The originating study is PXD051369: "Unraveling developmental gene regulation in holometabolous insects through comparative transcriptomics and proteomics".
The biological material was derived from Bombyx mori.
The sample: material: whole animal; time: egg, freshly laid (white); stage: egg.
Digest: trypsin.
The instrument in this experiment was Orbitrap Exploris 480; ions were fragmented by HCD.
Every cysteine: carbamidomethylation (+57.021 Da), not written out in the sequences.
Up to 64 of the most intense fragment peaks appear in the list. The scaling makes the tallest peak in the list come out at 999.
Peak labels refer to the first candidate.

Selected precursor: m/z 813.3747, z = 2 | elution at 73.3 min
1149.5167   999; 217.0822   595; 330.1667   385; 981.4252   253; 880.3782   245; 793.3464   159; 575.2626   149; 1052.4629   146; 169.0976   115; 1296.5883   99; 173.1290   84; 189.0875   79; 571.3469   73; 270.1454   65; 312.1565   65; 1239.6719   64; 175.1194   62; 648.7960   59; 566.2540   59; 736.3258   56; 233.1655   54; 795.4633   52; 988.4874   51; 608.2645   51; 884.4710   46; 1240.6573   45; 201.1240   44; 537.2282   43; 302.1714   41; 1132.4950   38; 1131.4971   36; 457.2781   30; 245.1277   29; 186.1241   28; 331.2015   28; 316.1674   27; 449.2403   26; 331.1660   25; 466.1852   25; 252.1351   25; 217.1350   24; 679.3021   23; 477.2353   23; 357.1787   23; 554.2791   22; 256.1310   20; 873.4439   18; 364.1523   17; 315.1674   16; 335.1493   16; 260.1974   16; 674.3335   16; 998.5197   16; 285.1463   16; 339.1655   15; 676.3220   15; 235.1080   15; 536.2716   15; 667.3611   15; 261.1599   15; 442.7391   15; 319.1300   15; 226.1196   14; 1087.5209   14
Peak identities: int(PA) at 169.10, y1 at 175.12, a2 at 189.09, b2 at 217.08, int(FP-CO) at 217.14, int(IF-CO) at 233.17, int(FP) at 245.13, int(PAT-H2O) at 252.14, int(IF) at 261.16, int(PAT) at 270.15, a3 at 302.17, b3-H2O at 312.16, int(FPA) at 316.17, b3 at 330.17, y2 at 335.15, int(PATS) at 357.18, a4 at 449.24, b4 at 477.24, y4 at 537.23, y12-H2O²⁺ at 566.25, y12²⁺ at 575.26, y5 at 608.26, y13²⁺ at 648.80, y6 at 679.30, y7 at 736.33, y8 at 793.35, y9 at 880.38, y10 at 981.43, y11 at 1052.46, y12-H2O at 1131.50, y12-NH3 at 1132.50, y12 at 1149.52, y13 at 1296.59
What it could be:
1. SEIFPATSGGAAAMCR, probability 0.99
Modified residues: only the fixed ones
Precursor error: +0.7 ppm
Bonds covered: 13 of 15
Precursor neutral mass: 1624.735 Da
Order taken from the database: S1-E2, A13-M14